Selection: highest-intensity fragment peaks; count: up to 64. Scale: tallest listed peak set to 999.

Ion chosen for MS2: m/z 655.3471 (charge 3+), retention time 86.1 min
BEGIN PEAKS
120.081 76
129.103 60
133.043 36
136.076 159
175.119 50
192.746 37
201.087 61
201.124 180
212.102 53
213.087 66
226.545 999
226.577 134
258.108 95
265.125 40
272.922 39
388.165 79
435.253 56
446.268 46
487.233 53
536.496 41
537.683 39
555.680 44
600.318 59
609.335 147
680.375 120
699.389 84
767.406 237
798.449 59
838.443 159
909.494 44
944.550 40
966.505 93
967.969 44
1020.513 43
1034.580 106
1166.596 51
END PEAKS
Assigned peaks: y1 at 175.119; y4 at 446.268; y5 at 609.335; y6 at 680.375; y7 at 767.406; y8 at 838.443; y9 at 909.494; y10 at 966.505; y12 at 1166.596; b3 at 388.165; b5 at 600.318; b6 at 699.389; b7 at 798.449; internal AEG at 258.108; internal NC[Carbamidomethyl]IV at 487.233; imm. C(cam) at 133.043; imm. Y at 136.076
Putative peptide: INC[Carbamidomethyl]IVVVAEGAASAYTVAR
Estimated probability: 98%
Elemental formula: C85H142N24O27S | Share of listed intensity explained: 42% | Organism: Fervidobacterium changbaicum | Measured neutral mass: 1963.019 Da | Order not fixed by the main ion series: I1-C3, I4-V5, A8-E9, T16-A18

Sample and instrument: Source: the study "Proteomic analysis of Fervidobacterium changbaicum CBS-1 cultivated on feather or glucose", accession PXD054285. The analysed material came from Fervidobacterium changbaicum. Sample conditions: strain: CBS-1; genome: CP026721. Protein digestion was performed with trypsin. Instrument of acquisition: Orbitrap Exploris 480.